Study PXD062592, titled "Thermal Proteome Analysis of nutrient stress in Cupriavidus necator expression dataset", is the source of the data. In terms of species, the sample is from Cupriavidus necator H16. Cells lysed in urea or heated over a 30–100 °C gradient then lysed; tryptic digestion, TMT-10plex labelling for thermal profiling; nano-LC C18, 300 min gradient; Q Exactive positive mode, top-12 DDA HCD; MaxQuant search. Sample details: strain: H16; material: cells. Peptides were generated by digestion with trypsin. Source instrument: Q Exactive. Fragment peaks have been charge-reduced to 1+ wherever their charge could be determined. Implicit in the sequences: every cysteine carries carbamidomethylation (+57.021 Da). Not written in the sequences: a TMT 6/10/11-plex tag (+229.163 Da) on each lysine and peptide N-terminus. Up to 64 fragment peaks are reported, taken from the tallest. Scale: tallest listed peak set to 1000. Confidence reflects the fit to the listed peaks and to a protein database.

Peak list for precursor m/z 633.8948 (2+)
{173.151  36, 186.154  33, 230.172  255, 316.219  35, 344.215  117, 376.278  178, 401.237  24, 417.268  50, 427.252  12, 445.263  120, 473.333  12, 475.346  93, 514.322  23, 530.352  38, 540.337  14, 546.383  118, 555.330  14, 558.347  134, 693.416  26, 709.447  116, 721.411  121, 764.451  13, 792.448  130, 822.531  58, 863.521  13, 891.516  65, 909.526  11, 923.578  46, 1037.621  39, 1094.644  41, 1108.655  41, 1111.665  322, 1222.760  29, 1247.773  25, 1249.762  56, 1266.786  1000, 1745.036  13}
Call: NTLYAVK (99%)
Mods: only the fixed ones; Elemental formula: C53[13C]8H101N11[15N]2O15; Monoisotopic mass: 1265.7749 Da; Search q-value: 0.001; Measured neutral mass: 1265.775 Da
Explained peaks: [(230.172, "tag ion"), (316.219, "a1+"), (344.215, "b1+"), (376.278, "y1+"), (417.268, "a2+"), (427.252, "b2-H2O+"), (445.263, "b2+"), (475.346, "y2+"), (530.352, "a3+"), (540.337, "b3-H2O+"), (546.383, "y3+"), (558.347, "b3+"), (693.416, "a4+"), (709.447, "y4+"), (721.411, "b4+"), (764.451, "a5+"), (792.448, "b5+"), (822.531, "y5+"), (863.521, "a6+"), (891.516, "b6+"), (923.578, "y6+"), (1266.786, "precursor+")]